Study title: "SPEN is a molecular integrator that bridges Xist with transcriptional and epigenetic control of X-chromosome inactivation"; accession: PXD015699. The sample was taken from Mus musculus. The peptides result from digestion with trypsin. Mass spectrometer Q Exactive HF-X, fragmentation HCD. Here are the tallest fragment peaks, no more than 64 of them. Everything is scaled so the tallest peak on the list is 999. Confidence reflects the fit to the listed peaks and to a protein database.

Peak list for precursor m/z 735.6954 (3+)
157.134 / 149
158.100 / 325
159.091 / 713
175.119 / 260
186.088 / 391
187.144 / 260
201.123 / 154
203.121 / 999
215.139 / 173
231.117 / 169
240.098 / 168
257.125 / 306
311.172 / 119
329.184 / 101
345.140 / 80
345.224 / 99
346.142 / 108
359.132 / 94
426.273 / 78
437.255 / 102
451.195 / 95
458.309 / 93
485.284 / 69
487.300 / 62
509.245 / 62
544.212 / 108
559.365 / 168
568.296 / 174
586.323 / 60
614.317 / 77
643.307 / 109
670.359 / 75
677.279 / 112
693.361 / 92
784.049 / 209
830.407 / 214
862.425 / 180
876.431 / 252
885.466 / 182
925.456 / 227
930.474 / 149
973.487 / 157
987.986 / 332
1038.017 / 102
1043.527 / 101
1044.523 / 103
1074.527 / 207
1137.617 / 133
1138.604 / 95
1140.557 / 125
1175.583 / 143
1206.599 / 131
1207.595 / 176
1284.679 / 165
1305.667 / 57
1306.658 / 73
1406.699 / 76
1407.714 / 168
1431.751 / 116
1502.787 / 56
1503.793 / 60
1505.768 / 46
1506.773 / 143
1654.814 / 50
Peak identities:
203.121: a2
159.091: Imm-W
987.986: y16^2
231.117: b2
1284.679: y10
930.474: y15^2
1137.617: y9
1431.751: y11
346.142: b3
1503.793: y12 M+1
1502.787: y12
Peptide: MVDGWNAFFFDKTEELKK (prob. 0.90)
PTMs: none; Error: +1.4 ppm; Bond coverage: 6 of 17; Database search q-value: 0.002; Protein: Terminal uridylyltransferase 4 (Tut4, B2RX14); Location: 1173-1190; Taxon: Mus musculus; Observed mass: 2204.064 Da; Residues whose order the peaks leave open: M1-V2, G4-N6, F10-K18